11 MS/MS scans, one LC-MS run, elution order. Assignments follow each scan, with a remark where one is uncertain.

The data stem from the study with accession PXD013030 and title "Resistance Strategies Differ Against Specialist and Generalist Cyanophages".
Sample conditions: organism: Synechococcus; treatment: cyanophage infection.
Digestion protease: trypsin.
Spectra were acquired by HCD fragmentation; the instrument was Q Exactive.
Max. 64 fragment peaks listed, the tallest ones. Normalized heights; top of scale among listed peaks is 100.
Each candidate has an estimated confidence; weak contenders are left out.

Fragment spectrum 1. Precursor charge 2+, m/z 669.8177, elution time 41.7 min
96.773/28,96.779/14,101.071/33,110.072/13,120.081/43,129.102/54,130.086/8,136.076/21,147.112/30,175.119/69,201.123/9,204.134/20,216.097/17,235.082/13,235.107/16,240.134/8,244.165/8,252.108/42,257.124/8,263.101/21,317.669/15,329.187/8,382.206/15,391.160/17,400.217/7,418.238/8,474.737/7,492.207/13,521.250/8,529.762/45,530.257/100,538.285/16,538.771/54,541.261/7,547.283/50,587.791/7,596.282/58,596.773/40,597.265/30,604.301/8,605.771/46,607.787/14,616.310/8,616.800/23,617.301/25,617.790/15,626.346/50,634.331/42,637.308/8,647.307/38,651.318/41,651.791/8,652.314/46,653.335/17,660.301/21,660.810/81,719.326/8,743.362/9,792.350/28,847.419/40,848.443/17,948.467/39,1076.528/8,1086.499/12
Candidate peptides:
1) FDQTKD[Carbamidomethyl]ERDK | 60%
2) FDQTK[Carbamidomethyl]DERDK | 15%
3) something else | 25%
Fragment annotation under the best match:
96.773/28 unknown,96.779/14 unknown,101.071/33 imm(Q),110.072/13 unknown,120.081/43 imm(F),129.102/54 y1-18,130.086/8 y1-17,136.076/21 unknown,147.112/30 y1,175.119/69 unknown,201.123/9 unknown,204.134/20 unknown,216.097/17 unknown,235.082/13 unknown,235.107/16 a2,240.134/8 unknown,244.165/8 unknown,252.108/42 unknown,257.124/8 unknown,263.101/21 b2,317.669/15 unknown,329.187/8 unknown,382.206/15 unknown,391.160/17 b3,400.217/7 unknown,418.238/8 y3,474.737/7 y7^2,492.207/13 b4,521.250/8 unknown,529.762/45 y8-18^2,530.257/100 y4-17,538.285/16 unknown,538.771/54 y8^2,541.261/7 unknown,547.283/50 y4,587.791/7 unknown,596.282/58 y9^2,596.773/40 unknown,597.265/30 unknown,604.301/8 unknown,605.771/46 unknown,607.787/14 unknown,616.310/8 unknown,616.800/23 unknown,617.301/25 unknown,617.790/15 unknown,626.346/50 unknown,634.331/42 unknown,637.308/8 unknown,647.307/38 unknown,651.318/41 unknown,651.791/8 unknown,652.314/46 unknown,653.335/17 unknown,660.301/21 unknown,660.810/81 prec-18^2,719.326/8 y5,743.362/9 unknown,792.350/28 b6,847.419/40 y6,848.443/17 unknown,948.467/39 y7,1076.528/8 y8,1086.499/12 unknown

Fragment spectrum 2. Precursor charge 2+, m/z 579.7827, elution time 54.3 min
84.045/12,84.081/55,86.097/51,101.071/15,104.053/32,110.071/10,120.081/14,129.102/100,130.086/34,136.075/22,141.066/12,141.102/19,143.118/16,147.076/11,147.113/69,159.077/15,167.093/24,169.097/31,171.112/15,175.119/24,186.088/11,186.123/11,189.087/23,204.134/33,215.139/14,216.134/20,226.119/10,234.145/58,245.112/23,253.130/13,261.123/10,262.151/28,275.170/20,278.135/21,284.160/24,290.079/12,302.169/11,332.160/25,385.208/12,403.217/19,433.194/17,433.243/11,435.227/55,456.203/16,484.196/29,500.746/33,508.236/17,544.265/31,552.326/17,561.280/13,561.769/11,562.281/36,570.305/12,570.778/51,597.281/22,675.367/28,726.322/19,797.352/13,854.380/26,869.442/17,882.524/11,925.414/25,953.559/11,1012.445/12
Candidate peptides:
1) ASMH[Carbamidomethyl]LEAGASK | 75%
2) something else | 25%
Fragment annotation:
84.045/12 imm(E-18),84.081/55 imm(K-17),86.097/51 imm(L/I),101.071/15 unknown,104.053/32 imm(M),110.071/10 imm(H),120.081/14 unknown,129.102/100 y1-18,130.086/34 y1-17,136.075/22 unknown,141.066/12 b2-18,141.102/19 unknown,143.118/16 unknown,147.076/11 unknown,147.113/69 y1,159.077/15 b2,167.093/24 unknown,169.097/31 unknown,171.112/15 unknown,175.119/24 unknown,186.088/11 unknown,186.123/11 unknown,189.087/23 unknown,204.134/33 unknown,215.139/14 unknown,216.134/20 y2-18,226.119/10 unknown,234.145/58 y2,245.112/23 unknown,253.130/13 unknown,261.123/10 unknown,262.151/28 unknown,275.170/20 unknown,278.135/21 unknown,284.160/24 unknown,290.079/12 unknown,302.169/11 unknown,332.160/25 unknown,385.208/12 unknown,403.217/19 unknown,433.194/17 unknown,433.243/11 y5,435.227/55 y8^2,456.203/16 a4,484.196/29 b4,500.746/33 y9^2,508.236/17 unknown,544.265/31 y10^2,552.326/17 unknown,561.280/13 unknown,561.769/11 unknown,562.281/36 y6,570.305/12 unknown,570.778/51 prec-18^2,597.281/22 b5,675.367/28 y7,726.322/19 b6,797.352/13 b7,854.380/26 b8,869.442/17 y8,882.524/11 unknown,925.414/25 b9,953.559/11 unknown,1012.445/12 b10

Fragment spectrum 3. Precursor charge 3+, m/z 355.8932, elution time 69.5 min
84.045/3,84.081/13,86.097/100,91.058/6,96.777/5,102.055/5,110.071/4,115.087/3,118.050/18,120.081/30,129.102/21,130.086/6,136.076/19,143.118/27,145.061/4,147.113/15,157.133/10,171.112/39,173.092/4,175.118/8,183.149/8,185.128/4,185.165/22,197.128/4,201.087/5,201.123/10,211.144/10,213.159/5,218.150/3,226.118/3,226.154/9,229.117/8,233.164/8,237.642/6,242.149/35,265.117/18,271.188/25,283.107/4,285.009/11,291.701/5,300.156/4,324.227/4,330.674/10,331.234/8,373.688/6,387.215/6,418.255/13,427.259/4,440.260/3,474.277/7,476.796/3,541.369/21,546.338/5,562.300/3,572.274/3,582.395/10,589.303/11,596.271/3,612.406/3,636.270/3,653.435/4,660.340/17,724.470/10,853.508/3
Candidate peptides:
1) LVEAAPKPIK | 90%
Theoretical neutral mass: 1064.6594 Da; Termini: one end was not made by the enzyme; Residues the ladder does not order: P6-I9
Fragment annotation:
84.045/3 imm(E-18),84.081/13 imm(K-17),86.097/100 imm(L/I),91.058/6 unknown,96.777/5 unknown,102.055/5 imm(E),110.071/4 unknown,115.087/3 unknown,118.050/18 unknown,120.081/30 unknown,129.102/21 y1-18,130.086/6 y1-17,136.076/19 unknown,143.118/27 unknown,145.061/4 unknown,147.113/15 y1,157.133/10 unknown,171.112/39 unknown,173.092/4 unknown,175.118/8 unknown,183.149/8 unknown,185.128/4 unknown,185.165/22 a2,197.128/4 unknown,201.087/5 unknown,201.123/10 unknown,211.144/10 unknown,213.159/5 b2,218.150/3 unknown,226.118/3 unknown,226.154/9 unknown,229.117/8 unknown,233.164/8 unknown,237.642/6 unknown,242.149/35 unknown,265.117/18 unknown,271.188/25 unknown,283.107/4 unknown,285.009/11 unknown,291.701/5 y5^2,300.156/4 int VEA,324.227/4 unknown,330.674/10 unknown,331.234/8 unknown,373.688/6 unknown,387.215/6 unknown,418.255/13 y8-18^2,427.259/4 y8^2,440.260/3 unknown,474.277/7 unknown,476.796/3 y9^2,541.369/21 unknown,546.338/5 unknown,562.300/3 unknown,572.274/3 unknown,582.395/10 y5,589.303/11 unknown,596.271/3 unknown,612.406/3 unknown,636.270/3 unknown,653.435/4 y6,660.340/17 unknown,724.470/10 y7,853.508/3 y8

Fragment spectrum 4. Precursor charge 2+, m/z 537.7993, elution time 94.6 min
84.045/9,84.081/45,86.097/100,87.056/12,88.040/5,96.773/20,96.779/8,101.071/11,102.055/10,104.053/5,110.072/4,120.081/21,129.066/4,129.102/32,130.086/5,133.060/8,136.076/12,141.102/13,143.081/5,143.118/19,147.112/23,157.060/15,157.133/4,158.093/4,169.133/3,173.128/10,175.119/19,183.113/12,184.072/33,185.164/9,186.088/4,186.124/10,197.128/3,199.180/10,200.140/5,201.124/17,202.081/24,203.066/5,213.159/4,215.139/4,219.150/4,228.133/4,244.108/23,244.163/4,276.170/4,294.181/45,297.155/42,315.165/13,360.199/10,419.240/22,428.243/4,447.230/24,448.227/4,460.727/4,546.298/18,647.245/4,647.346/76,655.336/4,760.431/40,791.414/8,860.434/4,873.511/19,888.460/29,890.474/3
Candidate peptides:
1) [Carbamidomethyl]-GSLITVSGGAR | 60%
2) something else | 40%
Fragment annotation:
84.045/9 unknown,84.081/45 unknown,86.097/100 imm(L/I),87.056/12 a1,88.040/5 unknown,96.773/20 unknown,96.779/8 unknown,101.071/11 int GA-28,102.055/10 unknown,104.053/5 unknown,110.072/4 unknown,120.081/21 unknown,129.066/4 int GA,129.102/32 unknown,130.086/5 unknown,133.060/8 unknown,136.076/12 unknown,141.102/13 unknown,143.081/5 unknown,143.118/19 unknown,147.112/23 unknown,157.060/15 unknown,157.133/4 unknown,158.093/4 y1-17,169.133/3 unknown,173.128/10 int SL-28,175.119/19 y1,183.113/12 int SL-18,184.072/33 b2-18,185.164/9 unknown,186.088/4 int GGA,186.124/10 unknown,197.128/3 int IT-18,199.180/10 unknown,200.140/5 unknown,201.124/17 int SL,202.081/24 b2,203.066/5 unknown,213.159/4 unknown,215.139/4 int IT,219.150/4 unknown,228.133/4 unknown,244.108/23 unknown,244.163/4 unknown,276.170/4 unknown,294.181/45 unknown,297.155/42 b3-18,315.165/13 b3,360.199/10 y4,419.240/22 unknown,428.243/4 unknown,447.230/24 y5,448.227/4 unknown,460.727/4 unknown,546.298/18 y6,647.245/4 unknown,647.346/76 y7,655.336/4 unknown,760.431/40 y8,791.414/8 unknown,860.434/4 unknown,873.511/19 y9,888.460/29 unknown,890.474/3 unknown

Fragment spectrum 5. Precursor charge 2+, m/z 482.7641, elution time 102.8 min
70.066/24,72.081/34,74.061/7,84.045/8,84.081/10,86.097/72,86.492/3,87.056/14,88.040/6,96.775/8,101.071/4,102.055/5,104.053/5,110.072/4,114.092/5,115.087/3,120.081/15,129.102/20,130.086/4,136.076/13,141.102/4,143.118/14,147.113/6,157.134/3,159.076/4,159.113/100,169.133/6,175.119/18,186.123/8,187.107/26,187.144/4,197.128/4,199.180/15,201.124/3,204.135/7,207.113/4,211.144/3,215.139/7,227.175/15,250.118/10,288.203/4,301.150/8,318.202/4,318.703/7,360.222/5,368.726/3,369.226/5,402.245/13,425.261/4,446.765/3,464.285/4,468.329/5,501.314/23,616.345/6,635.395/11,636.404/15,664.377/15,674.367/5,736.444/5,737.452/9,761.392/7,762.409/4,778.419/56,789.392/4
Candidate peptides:
1) SVNYVNLR | 99%
Theoretical neutral mass: 963.5138 Da; Termini: one end was not made by the enzyme; Residues the ladder does not order: S1-V2
Fragment annotation:
70.066/24 unknown,72.081/34 imm(V),74.061/7 unknown,84.045/8 unknown,84.081/10 unknown,86.097/72 imm(L/I),86.492/3 unknown,87.056/14 imm(N),88.040/6 unknown,96.775/8 unknown,101.071/4 unknown,102.055/5 unknown,104.053/5 unknown,110.072/4 unknown,114.092/5 unknown,115.087/3 unknown,120.081/15 unknown,129.102/20 unknown,130.086/4 unknown,136.076/13 imm(Y),141.102/4 unknown,143.118/14 unknown,147.113/6 unknown,157.134/3 unknown,159.076/4 unknown,159.113/100 a2,169.133/6 unknown,175.119/18 y1,186.123/8 unknown,187.107/26 b2,187.144/4 unknown,197.128/4 unknown,199.180/15 unknown,201.124/3 unknown,204.135/7 unknown,207.113/4 unknown,211.144/3 unknown,215.139/7 unknown,227.175/15 unknown,250.118/10 unknown,288.203/4 y2,301.150/8 b3,318.202/4 unknown,318.703/7 unknown,360.222/5 unknown,368.726/3 unknown,369.226/5 unknown,402.245/13 y3,425.261/4 unknown,446.765/3 unknown,464.285/4 unknown,468.329/5 unknown,501.314/23 y4,616.345/6 unknown,635.395/11 unknown,636.404/15 unknown,664.377/15 y5,674.367/5 unknown,736.444/5 unknown,737.452/9 unknown,761.392/7 y6-17,762.409/4 unknown,778.419/56 y6,789.392/4 unknown

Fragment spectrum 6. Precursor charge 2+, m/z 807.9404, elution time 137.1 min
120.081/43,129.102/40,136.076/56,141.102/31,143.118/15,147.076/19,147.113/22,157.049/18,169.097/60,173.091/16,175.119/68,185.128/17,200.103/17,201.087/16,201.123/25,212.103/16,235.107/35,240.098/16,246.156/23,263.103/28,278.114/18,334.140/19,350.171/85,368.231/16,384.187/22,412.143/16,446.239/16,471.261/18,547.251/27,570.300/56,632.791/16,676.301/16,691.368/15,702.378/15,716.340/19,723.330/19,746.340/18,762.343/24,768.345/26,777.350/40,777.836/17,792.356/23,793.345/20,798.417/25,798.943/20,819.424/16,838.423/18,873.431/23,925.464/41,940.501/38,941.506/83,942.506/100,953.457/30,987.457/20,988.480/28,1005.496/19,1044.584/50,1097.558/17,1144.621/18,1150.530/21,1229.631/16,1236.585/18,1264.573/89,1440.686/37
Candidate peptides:
1) LRQGDAAFEQLPIR isolated at M+1 | 65%
2) something else | 35%
Fragment annotation:
120.081/43 imm(F),129.102/40 unknown,136.076/56 unknown,141.102/31 unknown,143.118/15 unknown,147.076/19 unknown,147.113/22 unknown,157.049/18 unknown,169.097/60 unknown,173.091/16 unknown,175.119/68 y1,185.128/17 unknown,200.103/17 unknown,201.087/16 unknown,201.123/25 unknown,212.103/16 unknown,235.107/35 unknown,240.098/16 unknown,246.156/23 unknown,263.103/28 unknown,278.114/18 unknown,334.140/19 unknown,350.171/85 unknown,368.231/16 y3-17,384.187/22 unknown,412.143/16 unknown,446.239/16 unknown,471.261/18 unknown,547.251/27 unknown,570.300/56 b5,632.791/16 unknown,676.301/16 unknown,691.368/15 unknown,702.378/15 unknown,716.340/19 unknown,723.330/19 unknown,746.340/18 unknown,762.343/24 unknown,768.345/26 unknown,777.350/40 unknown,777.836/17 unknown,792.356/23 unknown,793.345/20 unknown,798.417/25 unknown,798.943/20 unknown,819.424/16 unknown,838.423/18 unknown,873.431/23 unknown,925.464/41 unknown,940.501/38 unknown,941.506/83 unknown,942.506/100 unknown,953.457/30 unknown,987.457/20 unknown,988.480/28 b9,1005.496/19 unknown,1044.584/50 y9,1097.558/17 unknown,1144.621/18 unknown,1150.530/21 unknown,1229.631/16 b11,1236.585/18 unknown,1264.573/89 unknown,1440.686/37 unknown

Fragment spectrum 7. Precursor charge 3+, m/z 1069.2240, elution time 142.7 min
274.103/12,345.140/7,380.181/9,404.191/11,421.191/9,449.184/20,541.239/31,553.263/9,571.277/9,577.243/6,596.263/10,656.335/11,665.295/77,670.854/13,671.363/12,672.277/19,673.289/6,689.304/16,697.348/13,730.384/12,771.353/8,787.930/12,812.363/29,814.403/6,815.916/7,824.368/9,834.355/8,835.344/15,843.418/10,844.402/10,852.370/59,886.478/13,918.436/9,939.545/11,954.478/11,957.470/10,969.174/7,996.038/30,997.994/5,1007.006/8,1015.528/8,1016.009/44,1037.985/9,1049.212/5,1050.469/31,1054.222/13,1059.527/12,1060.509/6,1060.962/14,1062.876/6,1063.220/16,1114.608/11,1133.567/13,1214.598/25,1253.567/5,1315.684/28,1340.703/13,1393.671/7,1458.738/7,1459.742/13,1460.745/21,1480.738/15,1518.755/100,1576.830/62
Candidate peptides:
1) AVEVTNVTREDGVTPTPVREDILNQAPQR isolated at M+1 | 50%
2) something else | 50%
Fragment annotation:
274.103/12 unknown,345.140/7 unknown,380.181/9 unknown,404.191/11 unknown,421.191/9 unknown,449.184/20 unknown,541.239/31 unknown,553.263/9 unknown,571.277/9 unknown,577.243/6 unknown,596.263/10 unknown,656.335/11 unknown,665.295/77 unknown,670.854/13 unknown,671.363/12 unknown,672.277/19 unknown,673.289/6 unknown,689.304/16 unknown,697.348/13 unknown,730.384/12 unknown,771.353/8 unknown,787.930/12 unknown,812.363/29 unknown,814.403/6 unknown,815.916/7 unknown,824.368/9 unknown,834.355/8 unknown,835.344/15 unknown,843.418/10 unknown,844.402/10 unknown,852.370/59 unknown,886.478/13 unknown,918.436/9 unknown,939.545/11 y8,954.478/11 unknown,957.470/10 unknown,969.174/7 y26^3,996.038/30 y18^2,997.994/5 unknown,1007.006/8 unknown,1015.528/8 unknown,1016.009/44 unknown,1037.985/9 unknown,1049.212/5 unknown,1050.469/31 unknown,1054.222/13 unknown,1059.527/12 unknown,1060.509/6 unknown,1060.962/14 unknown,1062.876/6 prec-18^3,1063.220/16 prec-17^3,1114.608/11 unknown,1133.567/13 b21^2,1214.598/25 b11,1253.567/5 unknown,1315.684/28 unknown,1340.703/13 unknown,1393.671/7 unknown,1458.738/7 unknown,1459.742/13 unknown,1460.745/21 unknown,1480.738/15 unknown,1518.755/100 unknown,1576.830/62 unknown

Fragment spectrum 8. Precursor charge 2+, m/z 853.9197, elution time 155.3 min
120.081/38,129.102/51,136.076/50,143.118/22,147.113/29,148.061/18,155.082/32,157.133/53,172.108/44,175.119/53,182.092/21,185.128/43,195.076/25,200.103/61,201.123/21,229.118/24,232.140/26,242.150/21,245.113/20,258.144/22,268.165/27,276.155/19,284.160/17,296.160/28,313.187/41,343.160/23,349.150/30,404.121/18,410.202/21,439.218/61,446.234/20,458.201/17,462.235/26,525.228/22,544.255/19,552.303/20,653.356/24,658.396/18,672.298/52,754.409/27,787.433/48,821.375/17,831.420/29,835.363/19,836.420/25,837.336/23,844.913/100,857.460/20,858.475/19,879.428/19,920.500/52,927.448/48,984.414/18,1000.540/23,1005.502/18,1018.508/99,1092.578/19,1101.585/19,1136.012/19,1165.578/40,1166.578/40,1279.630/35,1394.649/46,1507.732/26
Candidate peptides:
1) QAIDNFYTTTIYEK | 99%
Theoretical neutral mass: 1705.8199 Da; Termini: one end was not made by the enzyme; Residues the ladder does not order: Q1-A2, Y7-T9
Fragment annotation:
120.081/38 imm(F),129.102/51 y1-18,136.076/50 imm(Y),143.118/22 unknown,147.113/29 y1,148.061/18 unknown,155.082/32 unknown,157.133/53 int AI-28,172.108/44 a2,175.119/53 unknown,182.092/21 b2-18,185.128/43 int AI,195.076/25 unknown,200.103/61 b2,201.123/21 int ID-28,229.118/24 int ID,232.140/26 unknown,242.150/21 unknown,245.113/20 unknown,258.144/22 y2-18,268.165/27 unknown,276.155/19 y2,284.160/17 unknown,296.160/28 b3-17,313.187/41 b3,343.160/23 int IDN,349.150/30 unknown,404.121/18 unknown,410.202/21 b4-18,439.218/61 y3,446.234/20 unknown,458.201/17 unknown,462.235/26 unknown,525.228/22 b5-17,544.255/19 unknown,552.303/20 y4,653.356/24 y5,658.396/18 unknown,672.298/52 b6-17,754.409/27 unknown,787.433/48 unknown,821.375/17 unknown,831.420/29 unknown,835.363/19 b7-17,836.420/25 unknown,837.336/23 unknown,844.913/100 prec-18^2,857.460/20 unknown,858.475/19 unknown,879.428/19 unknown,920.500/52 unknown,927.448/48 unknown,984.414/18 unknown,1000.540/23 unknown,1005.502/18 unknown,1018.508/99 y8,1092.578/19 unknown,1101.585/19 unknown,1136.012/19 unknown,1165.578/40 y9,1166.578/40 y9 isotope,1279.630/35 y10,1394.649/46 y11,1507.732/26 y12

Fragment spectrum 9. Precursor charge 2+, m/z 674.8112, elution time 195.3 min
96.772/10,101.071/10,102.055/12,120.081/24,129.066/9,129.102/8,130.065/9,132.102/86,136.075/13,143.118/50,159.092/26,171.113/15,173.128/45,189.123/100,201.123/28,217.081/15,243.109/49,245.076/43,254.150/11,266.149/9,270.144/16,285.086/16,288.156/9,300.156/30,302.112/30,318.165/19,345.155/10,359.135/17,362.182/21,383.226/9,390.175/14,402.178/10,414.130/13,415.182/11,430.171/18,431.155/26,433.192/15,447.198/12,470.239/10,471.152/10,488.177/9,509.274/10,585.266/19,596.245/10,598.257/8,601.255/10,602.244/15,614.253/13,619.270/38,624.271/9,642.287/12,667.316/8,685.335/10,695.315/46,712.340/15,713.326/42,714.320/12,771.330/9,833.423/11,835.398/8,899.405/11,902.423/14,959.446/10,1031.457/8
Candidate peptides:
1) AGNFGPSVWDEGL | 99%
Theoretical neutral mass: 1347.6095 Da; Termini: one end was not made by the enzyme; Residues the ladder does not order: A1-G2, P6-V8
Fragment annotation:
96.772/10 unknown,101.071/10 a2,102.055/12 imm(E),120.081/24 imm(F),129.066/9 b2,129.102/8 unknown,130.065/9 unknown,132.102/86 y1,136.075/13 unknown,143.118/50 unknown,159.092/26 imm(W),171.113/15 y2-18,173.128/45 unknown,189.123/100 y2,201.123/28 unknown,217.081/15 int DE-28,243.109/49 b3,245.076/43 int DE,254.150/11 unknown,266.149/9 unknown,270.144/16 unknown,285.086/16 unknown,288.156/9 unknown,300.156/30 y3-18,302.112/30 int WD,318.165/19 y3,345.155/10 unknown,359.135/17 unknown,362.182/21 a4,383.226/9 unknown,390.175/14 b4,402.178/10 unknown,414.130/13 unknown,415.182/11 y4-18,430.171/18 b5-17,431.155/26 int WDE,433.192/15 y4,447.198/12 b5,470.239/10 int PSVW,471.152/10 unknown,488.177/9 int WDEG,509.274/10 unknown,585.266/19 int PSVWD,596.245/10 unknown,598.257/8 unknown,601.255/10 y5-18,602.244/15 unknown,614.253/13 b7-17,619.270/38 y5,624.271/9 unknown,642.287/12 unknown,667.316/8 unknown,685.335/10 unknown,695.315/46 unknown,712.340/15 b8-18,713.326/42 b8-17,714.320/12 unknown,771.330/9 unknown,833.423/11 unknown,835.398/8 unknown,899.405/11 b9-17,902.423/14 y8,959.446/10 y9,1031.457/8 b10

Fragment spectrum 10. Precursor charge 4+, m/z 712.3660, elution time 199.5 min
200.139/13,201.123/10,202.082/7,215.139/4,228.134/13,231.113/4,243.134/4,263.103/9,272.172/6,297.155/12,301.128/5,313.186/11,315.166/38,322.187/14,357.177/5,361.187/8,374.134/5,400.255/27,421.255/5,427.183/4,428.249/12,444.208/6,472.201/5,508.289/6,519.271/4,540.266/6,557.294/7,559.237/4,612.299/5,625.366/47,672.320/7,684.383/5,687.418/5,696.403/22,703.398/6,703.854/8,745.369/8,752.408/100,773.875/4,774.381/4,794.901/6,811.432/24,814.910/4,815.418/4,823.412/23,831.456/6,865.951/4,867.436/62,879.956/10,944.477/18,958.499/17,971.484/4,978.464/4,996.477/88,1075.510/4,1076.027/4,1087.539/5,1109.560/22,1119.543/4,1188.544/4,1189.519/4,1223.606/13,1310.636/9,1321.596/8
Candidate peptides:
1) ANSFDDDKVREVLVGIEFDAPQGPVK isolated at M+1 | 90%
Theoretical neutral mass: 2844.4294 Da; Residues the ladder does not order: A1-L13, P21-Q22, G23-K26
Fragment annotation:
200.139/13 unknown,201.123/10 unknown,202.082/7 unknown,215.139/4 unknown,228.134/13 unknown,231.113/4 unknown,243.134/4 unknown,263.103/9 unknown,272.172/6 unknown,297.155/12 int APQ,301.128/5 unknown,313.186/11 y6^2,315.166/38 unknown,322.187/14 unknown,357.177/5 unknown,361.187/8 unknown,374.134/5 unknown,400.255/27 y4,421.255/5 unknown,427.183/4 unknown,428.249/12 unknown,444.208/6 unknown,472.201/5 unknown,508.289/6 unknown,519.271/4 unknown,540.266/6 unknown,557.294/7 unknown,559.237/4 unknown,612.299/5 unknown,625.366/47 y6,672.320/7 unknown,684.383/5 unknown,687.418/5 unknown,696.403/22 y7,703.398/6 unknown,703.854/8 unknown,745.369/8 b13^2,752.408/100 unknown,773.875/4 unknown,774.381/4 unknown,794.901/6 b14^2,811.432/24 y8,814.910/4 unknown,815.418/4 unknown,823.412/23 b15^2,831.456/6 unknown,865.951/4 unknown,867.436/62 unknown,879.956/10 b16^2,944.477/18 b17^2,958.499/17 y9,971.484/4 unknown,978.464/4 unknown,996.477/88 unknown,1075.510/4 unknown,1076.027/4 unknown,1087.539/5 y10,1109.560/22 unknown,1119.543/4 unknown,1188.544/4 unknown,1189.519/4 unknown,1223.606/13 b22^2,1310.636/9 unknown,1321.596/8 unknown

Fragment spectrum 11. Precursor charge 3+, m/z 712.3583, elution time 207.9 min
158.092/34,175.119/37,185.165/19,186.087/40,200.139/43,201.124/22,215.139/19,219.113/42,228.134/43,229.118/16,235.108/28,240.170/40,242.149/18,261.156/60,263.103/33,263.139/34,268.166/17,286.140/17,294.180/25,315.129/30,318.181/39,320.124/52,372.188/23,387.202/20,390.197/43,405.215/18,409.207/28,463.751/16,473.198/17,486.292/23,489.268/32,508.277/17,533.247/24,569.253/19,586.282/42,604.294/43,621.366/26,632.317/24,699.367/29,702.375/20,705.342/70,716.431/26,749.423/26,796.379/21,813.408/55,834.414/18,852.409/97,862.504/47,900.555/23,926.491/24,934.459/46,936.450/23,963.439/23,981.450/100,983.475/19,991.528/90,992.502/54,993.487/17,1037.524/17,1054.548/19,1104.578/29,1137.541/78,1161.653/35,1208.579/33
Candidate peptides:
1) NSAEAFAAIALAAVAC[Carbamidomethyl]DGSLGR | 15%
2) [Carbamidomethyl]-PIDSVTAALEALDHQDAGVR | 10%
3) something else | 75%
Fragment annotation under the best match:
158.092/34 y1-17,175.119/37 y1,185.165/19 unknown,186.087/40 unknown,200.139/43 unknown,201.124/22 unknown,215.139/19 unknown,219.113/42 unknown,228.134/43 unknown,229.118/16 unknown,235.108/28 unknown,240.170/40 unknown,242.149/18 unknown,261.156/60 unknown,263.103/33 unknown,263.139/34 unknown,268.166/17 unknown,286.140/17 unknown,294.180/25 unknown,315.129/30 unknown,318.181/39 unknown,320.124/52 unknown,372.188/23 unknown,387.202/20 unknown,390.197/43 unknown,405.215/18 unknown,409.207/28 unknown,463.751/16 unknown,473.198/17 b5,486.292/23 unknown,489.268/32 y5,508.277/17 unknown,533.247/24 unknown,569.253/19 unknown,586.282/42 unknown,604.294/43 y6,621.366/26 unknown,632.317/24 unknown,699.367/29 unknown,702.375/20 unknown,705.342/70 unknown,716.431/26 unknown,749.423/26 unknown,796.379/21 unknown,813.408/55 unknown,834.414/18 unknown,852.409/97 unknown,862.504/47 unknown,900.555/23 unknown,926.491/24 unknown,934.459/46 y9,936.450/23 unknown,963.439/23 unknown,981.450/100 unknown,983.475/19 unknown,991.528/90 unknown,992.502/54 unknown,993.487/17 unknown,1037.524/17 unknown,1054.548/19 unknown,1104.578/29 unknown,1137.541/78 unknown,1161.653/35 unknown,1208.579/33 unknown